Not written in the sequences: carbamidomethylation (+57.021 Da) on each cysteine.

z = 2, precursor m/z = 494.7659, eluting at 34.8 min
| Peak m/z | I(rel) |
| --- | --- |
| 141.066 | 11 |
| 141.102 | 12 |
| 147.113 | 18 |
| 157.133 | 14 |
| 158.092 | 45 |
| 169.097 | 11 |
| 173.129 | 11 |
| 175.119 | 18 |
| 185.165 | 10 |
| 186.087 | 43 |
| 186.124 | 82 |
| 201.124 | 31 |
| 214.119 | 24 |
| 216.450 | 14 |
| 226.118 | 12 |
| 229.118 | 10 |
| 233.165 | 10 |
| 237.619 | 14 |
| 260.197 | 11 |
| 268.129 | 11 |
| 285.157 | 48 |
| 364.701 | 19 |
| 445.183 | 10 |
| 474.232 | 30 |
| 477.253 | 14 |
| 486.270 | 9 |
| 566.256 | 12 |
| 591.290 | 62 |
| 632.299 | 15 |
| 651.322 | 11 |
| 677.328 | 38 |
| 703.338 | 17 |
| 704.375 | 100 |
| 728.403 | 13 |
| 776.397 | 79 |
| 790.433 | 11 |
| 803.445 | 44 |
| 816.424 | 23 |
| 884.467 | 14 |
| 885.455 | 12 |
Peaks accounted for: 147.113: y1 | 260.197: y2 | 591.290: y5 | 704.375: y6 | 803.445: y7 | 186.087: b2 | 285.157: b3 | 268.129: b3-NH3 | 158.092: a2 | 445.183: internal-IGCN
Match: NAVIGCNLK 50%; else NAVLGCNLK 50%
Mass alone cannot separate the I and L versions.

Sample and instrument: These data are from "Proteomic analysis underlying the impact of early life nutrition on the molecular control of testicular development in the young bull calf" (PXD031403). The sample was obtained from Bos taurus. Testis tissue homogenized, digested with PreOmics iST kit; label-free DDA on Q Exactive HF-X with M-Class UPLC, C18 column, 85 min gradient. Recorded for this sample: material: testes parenchyma. Digest: trypsin. Ions fragmented via HCD.